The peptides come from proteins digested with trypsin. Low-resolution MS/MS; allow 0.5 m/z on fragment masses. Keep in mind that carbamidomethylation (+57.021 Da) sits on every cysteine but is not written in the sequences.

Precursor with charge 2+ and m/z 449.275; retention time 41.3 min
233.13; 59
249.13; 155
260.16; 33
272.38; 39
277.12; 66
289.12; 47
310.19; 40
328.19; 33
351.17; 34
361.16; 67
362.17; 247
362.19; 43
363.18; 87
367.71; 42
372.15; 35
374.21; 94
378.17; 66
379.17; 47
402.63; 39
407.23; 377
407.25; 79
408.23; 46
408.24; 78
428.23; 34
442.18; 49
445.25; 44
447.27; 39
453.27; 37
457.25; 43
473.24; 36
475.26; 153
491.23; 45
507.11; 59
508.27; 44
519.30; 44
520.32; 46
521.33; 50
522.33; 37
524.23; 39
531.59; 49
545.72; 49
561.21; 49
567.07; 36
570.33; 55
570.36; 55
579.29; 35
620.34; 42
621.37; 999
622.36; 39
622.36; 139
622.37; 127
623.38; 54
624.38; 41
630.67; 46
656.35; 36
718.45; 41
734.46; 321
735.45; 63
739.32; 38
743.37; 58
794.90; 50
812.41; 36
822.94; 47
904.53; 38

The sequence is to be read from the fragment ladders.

Precursor m/z 449.275 at 2+ works out to 896.535 Da neutral mass.

y fragments, read from the C-terminus, starting with one water and one proton (19.018):
y2 260.16: +241.14 = a gap consistent with K/Q + L/I
y3 407.23: +147.07 = F
y4 520.32: +113.09 = L/I
y5 621.37: +101.05 = T
y6 734.46: +113.09 = L/I
Step from the last y ion to MH+: 163.08 = Y

b ions: N-terminus first, starting mass one proton (1.007):
b2 277.12: +276.11 = a gap consistent with E + F, or E + M(+15.99), or L/I + Y
b3 378.17: +101.05 = T
b4 491.23: +113.06 = L/I
Spacing between the final b ion and MH+ minus water: 388.30 = an open gap

The steps fix YLTLF<gap 241.14>, where a mass stands for residues that they leave open. Mass does not tell L from I, so L stands for either.

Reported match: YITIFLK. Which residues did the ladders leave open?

LK accounts for the 241.14 gap (calc. 241.179).
Whole peptide: calculated 896.537 Da, measured 896.535.

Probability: 0.99
Ion assignments: 260.16 is y2 | 407.23 is y3 | 520.32 is y4 | 621.37 is y5 | 734.46 is y6 | 277.12 is b2 | 378.17 is b3 | 491.23 is b4 | 473.24 is b4-H2O | 620.34 is b5-H2O | 249.13 is a2 | 622.36 is y5 isotope | 735.45 is y6 isotope